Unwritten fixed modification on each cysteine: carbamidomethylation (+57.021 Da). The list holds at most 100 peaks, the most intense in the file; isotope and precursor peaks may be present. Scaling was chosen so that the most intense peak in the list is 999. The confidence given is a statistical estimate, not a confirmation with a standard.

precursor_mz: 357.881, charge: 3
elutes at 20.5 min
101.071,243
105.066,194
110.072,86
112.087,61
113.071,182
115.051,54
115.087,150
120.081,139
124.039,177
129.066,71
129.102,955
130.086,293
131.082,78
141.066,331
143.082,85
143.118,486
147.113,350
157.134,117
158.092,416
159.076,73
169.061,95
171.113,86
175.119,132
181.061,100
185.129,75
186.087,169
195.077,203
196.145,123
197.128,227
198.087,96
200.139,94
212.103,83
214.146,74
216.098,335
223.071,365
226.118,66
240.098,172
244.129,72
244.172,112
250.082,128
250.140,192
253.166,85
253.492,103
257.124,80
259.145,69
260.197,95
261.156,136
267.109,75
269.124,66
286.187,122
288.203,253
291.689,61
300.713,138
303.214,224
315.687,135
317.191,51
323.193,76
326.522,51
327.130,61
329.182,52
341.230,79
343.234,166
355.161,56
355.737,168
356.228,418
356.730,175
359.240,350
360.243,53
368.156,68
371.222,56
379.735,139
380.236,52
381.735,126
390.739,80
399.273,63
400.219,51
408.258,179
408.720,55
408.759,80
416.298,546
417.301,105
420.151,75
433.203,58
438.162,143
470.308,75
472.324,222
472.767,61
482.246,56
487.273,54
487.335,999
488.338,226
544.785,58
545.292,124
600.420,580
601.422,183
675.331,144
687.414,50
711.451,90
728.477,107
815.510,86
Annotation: 147.11 [y1], 303.21 [y2], 416.30 [y3], 487.34 [y4], 244.17 [y4++], 600.42 [y5], 300.71 [y5++], 728.48 [y6], 815.51 [y7], 408.26 [y7++], 186.09 [b2], 257.12 [b3], 129.10 [y1-H2O], 130.09 [y1-NH3], 286.19 [y2-NH3], 399.27 [y3-NH3], 200.14 [y3-NH3++], 470.31 [y4-NH3], 711.45 [y6-NH3], 356.23 [y6-NH3++], 169.06 [b2-NH3], 240.10 [b3-NH3], 327.13 [b4-NH3], 158.09 [a2], 329.18 [int SQL], 341.23 [int AIR], 400.22 [int ASQL], 101.07 [imm(Q)], 112.09 [imm(R-NH3)], 356.73 [y6-NH3++ isotope], 408.76 [y7++ isotope], 417.30 [y3 isotope], 488.34 [y4 isotope], 601.42 [y5 isotope]
Proposed sequence: NAASQLAIRK
Confidence: 99%
Next best: none found
PTMs: none; Calculated monoisotopic mass: 1070.6196 Da; Explained intensity: 48%; Protein: Large ribosomal subunit protein mL45 (Mrpl45, Q9D0Q7); Position in protein: 115-124; Stretches of unproven order: N1-A2

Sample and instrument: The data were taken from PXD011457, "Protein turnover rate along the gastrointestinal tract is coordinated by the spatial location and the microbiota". Sampled organism(s): Mus musculus. Sample conditions: fraction: SAX fraction pH 11. The digesting enzyme was trypsin. Acquired with HCD fragmentation.